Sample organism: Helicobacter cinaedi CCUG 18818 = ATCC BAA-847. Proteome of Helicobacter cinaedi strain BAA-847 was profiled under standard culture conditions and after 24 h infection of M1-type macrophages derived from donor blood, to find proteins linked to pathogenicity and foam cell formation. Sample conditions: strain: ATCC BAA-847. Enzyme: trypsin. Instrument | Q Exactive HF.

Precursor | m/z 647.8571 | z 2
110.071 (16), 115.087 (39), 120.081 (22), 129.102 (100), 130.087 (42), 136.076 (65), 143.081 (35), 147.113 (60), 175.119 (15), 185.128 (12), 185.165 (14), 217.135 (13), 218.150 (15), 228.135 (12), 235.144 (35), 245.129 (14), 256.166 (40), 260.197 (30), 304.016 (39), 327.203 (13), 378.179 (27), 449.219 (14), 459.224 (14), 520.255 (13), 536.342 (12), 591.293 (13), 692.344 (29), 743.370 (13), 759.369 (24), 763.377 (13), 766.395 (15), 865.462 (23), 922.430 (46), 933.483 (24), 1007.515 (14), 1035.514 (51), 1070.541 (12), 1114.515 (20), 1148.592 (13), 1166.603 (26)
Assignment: KGPFVDDYLIK, probability 99%
Mods: none
Theoretical neutral mass: 1293.6969 Da
Precursor mass error: +2.1 ppm
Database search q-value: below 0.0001
Protein match: Small ribosomal subunit protein uS19 (rpsS, A0AAI8MMW0)
Residues: 7-17
Organism: Helicobacter cinaedi
Measured neutral mass: 1293.700 Da
Residues whose order the peaks leave open: G2-F4
Fragment assignments:
imm(F): 120.081
y1-H2O: 129.102
y1-NH3: 130.087
imm(Y): 136.076
y1: 147.113
internal-PF-CO: 217.135
internal-PF: 245.129
y2: 260.197
internal-PFVD: 459.224
y4: 536.342
b7: 759.369
y6: 766.395
y7: 865.462
b8: 922.430
a9: 1007.515
b9: 1035.514
b10: 1148.592
y10: 1166.603